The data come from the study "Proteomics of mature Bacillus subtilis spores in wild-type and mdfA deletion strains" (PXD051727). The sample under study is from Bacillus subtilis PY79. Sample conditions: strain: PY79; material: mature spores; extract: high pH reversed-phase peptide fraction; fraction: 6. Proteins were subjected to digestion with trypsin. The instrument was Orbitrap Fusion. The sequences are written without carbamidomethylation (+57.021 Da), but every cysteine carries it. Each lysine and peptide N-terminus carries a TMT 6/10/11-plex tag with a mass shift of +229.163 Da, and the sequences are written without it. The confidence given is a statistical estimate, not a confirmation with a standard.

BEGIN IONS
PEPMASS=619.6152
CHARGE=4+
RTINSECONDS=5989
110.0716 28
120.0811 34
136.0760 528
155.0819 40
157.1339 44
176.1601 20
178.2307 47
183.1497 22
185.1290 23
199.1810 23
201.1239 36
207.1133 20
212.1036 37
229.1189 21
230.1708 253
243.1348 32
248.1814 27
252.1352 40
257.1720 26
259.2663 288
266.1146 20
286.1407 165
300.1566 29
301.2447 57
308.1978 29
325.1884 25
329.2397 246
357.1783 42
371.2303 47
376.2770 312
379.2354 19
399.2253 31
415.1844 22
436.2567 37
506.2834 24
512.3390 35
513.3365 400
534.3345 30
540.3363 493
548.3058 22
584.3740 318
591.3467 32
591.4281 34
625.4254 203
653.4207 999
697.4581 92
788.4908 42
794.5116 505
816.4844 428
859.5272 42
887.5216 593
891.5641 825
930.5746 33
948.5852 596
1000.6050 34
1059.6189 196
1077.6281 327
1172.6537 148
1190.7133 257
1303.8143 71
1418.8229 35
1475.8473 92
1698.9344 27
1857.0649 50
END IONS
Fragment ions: 110.0716 -> imm H; 136.0760 -> imm Y; 155.0819 -> internal GP; 157.1339 -> internal AI-CO; 185.1290 -> internal AI; 201.1239 -> internal DI-CO; 212.1036 -> internal PN; 229.1189 -> internal DI; 230.1708 -> tag ion; 243.1348 -> internal IE; 252.1352 -> internal GPP; 257.1720 -> y2++; 286.1407 -> internal IGD; 300.1566 -> internal IEG; 301.2447 -> a1; 308.1978 -> internal PPL; 325.1884 -> internal PNI; 329.2397 -> b1; 357.1783 -> internal AIGD; 376.2770 -> y1; 379.2354 -> internal PPLA; 399.2253 -> internal IGDI; 512.3390 -> a3; 513.3365 -> y2; 540.3363 -> b3; 584.3740 -> y3; 625.4254 -> a4; 653.4207 -> b4; 697.4581 -> y4; 788.4908 -> a5; 794.5116 -> y5; 816.4844 -> b5; 859.5272 -> a6; 887.5216 -> b6; 891.5641 -> y6; 948.5852 -> y7; 1000.6050 -> b7; 1059.6189 -> y8-H2O; 1077.6281 -> y8; 1172.6537 -> b9; 1190.7133 -> y9; 1418.8229 -> y11; 1475.8473 -> y12
Best hit: VPNIYAIGDIIEGPPLAHK
Confidence in the match: very high
Mods: only the fixed ones
Elemental formula: C110[13C]8H189N25[15N]2O30
Theoretical neutral mass: 2474.4303 Da
Mass error: +0.6 ppm
Backbone bonds with an ion: 17 of 18
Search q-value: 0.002
Protein match: Dihydrolipoyl dehydrogenase (pdhD, P21880)
Protein's organism: Bacillus subtilis
Neutral mass: 2474.432 Da
Peptide ends: one end was not made by the enzyme
Residues the ladder does not order: P2-N3